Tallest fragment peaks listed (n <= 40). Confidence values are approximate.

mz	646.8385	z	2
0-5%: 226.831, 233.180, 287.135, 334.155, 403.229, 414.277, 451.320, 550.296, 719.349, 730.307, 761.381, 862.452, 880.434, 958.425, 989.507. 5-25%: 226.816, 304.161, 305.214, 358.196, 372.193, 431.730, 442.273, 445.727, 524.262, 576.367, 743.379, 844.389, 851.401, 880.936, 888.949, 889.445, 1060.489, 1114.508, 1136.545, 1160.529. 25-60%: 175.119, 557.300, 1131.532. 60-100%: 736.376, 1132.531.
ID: [TMTpro]-HDWFVER 0.99
Mods: a TMTpro tag on the N-terminus; Monoisotopic mass: 1291.6634 Da; Bonds covered: 6 of 6; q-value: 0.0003; Order not shown by the fragments: none
Fragment matches: y5 (736.376); b2 (557.300); y1 (175.119); y2 (304.161); b4++ (445.727); y6 (851.401); b3 (743.379); b1 (442.273); whole tag (305.214); y4 (550.296); b5 (989.507); y5-NH3 (719.349); a1 (414.277); y2-NH3 (287.135); y3 (403.229)

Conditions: enzyme=trypsin. Instrument = Orbitrap Fusion Lumos.